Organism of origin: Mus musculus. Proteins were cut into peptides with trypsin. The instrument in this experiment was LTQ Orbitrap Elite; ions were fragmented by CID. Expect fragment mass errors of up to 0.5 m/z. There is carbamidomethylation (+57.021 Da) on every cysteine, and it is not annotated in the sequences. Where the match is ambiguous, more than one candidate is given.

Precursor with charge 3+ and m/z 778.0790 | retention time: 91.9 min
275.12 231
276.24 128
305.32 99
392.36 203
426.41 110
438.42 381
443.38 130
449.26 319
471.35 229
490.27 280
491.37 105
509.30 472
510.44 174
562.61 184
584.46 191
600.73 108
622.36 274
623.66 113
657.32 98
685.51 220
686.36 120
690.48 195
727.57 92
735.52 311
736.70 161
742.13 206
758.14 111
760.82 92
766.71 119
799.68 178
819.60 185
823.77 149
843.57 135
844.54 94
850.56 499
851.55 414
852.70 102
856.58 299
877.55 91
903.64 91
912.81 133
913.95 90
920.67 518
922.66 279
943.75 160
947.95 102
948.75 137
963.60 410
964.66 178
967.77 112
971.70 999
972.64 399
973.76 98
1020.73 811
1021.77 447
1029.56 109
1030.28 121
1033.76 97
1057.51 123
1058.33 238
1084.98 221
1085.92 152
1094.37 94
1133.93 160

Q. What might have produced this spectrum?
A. AM[+15.9949]GVDPQQKVELGIDLLAYGAK
Confidence: 99%
Alternative assignments: none found

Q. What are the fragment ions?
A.
y3+: 275.12
y4+: 438.42
y5+: 509.30
y6+: 622.36
y7+: 735.52
y8+: 850.56
y9+: 963.60
y10+: 1020.73
b5+: 490.27
b8+: 843.57
b9+: 971.70
b11++: 600.73
b13++: 685.51
b14++: 742.13
b15++: 799.68
b17++: 912.81
b18++: 947.95
b19++ or y19++: 1029.56
b5+ M+1: 491.37
y5+ M+1: 510.44
y7+ M+1: 736.70
b8+ M+1: 844.54
y9+ M+1: 964.66
b9+ M+1: 972.64
y10+ M+1: 1021.77

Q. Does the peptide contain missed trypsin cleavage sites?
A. It contains 1, located after K9.